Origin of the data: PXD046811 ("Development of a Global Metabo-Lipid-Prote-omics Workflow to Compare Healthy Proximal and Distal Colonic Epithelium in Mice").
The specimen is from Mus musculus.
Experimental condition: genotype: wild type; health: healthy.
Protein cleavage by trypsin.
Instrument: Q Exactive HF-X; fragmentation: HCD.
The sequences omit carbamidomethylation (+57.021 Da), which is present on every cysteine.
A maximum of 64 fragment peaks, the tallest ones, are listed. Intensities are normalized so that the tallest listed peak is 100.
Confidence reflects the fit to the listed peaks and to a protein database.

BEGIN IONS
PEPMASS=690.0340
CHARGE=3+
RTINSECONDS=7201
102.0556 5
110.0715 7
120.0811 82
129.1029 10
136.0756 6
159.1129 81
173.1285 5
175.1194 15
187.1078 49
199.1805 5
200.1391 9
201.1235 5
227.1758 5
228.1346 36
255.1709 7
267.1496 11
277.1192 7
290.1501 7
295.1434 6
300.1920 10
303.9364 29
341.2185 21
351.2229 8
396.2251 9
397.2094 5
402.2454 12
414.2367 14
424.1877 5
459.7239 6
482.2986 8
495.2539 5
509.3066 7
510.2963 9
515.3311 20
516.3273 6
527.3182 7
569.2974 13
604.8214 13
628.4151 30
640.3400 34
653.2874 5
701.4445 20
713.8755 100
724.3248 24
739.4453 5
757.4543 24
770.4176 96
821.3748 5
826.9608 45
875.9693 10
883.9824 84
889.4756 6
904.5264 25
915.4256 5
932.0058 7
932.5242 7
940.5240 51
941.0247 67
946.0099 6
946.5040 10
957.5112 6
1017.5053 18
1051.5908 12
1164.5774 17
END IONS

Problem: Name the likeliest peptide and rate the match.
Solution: {"ASEDLHAPPVFFELLNLR": "almost certain"}

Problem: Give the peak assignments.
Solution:
175.1194  y1+
402.2454  y3+
515.3311  y4+
628.4151  y5+
757.4543  y6+
904.5264  y7+
1051.5908  y8+
653.2874  b6+
724.3248  b7+
821.3748  b8+
459.7239  b9++
1017.5053  b10+
1164.5774  b11+
739.4453  y6-H2O+
946.5040  y16-H2O++
341.2185  LLN internal
424.1877  FFE internal
102.0556  imm E
110.0715  imm H
120.0811  imm F
Likely also present: SVINLLFAAYTGDVSALRR, charge 3, m/z 689.39; its peaks: b2+ 187.1078, b3+ 300.1920, b4+ 414.2367, b5+ 527.3182, y6+ 701.4445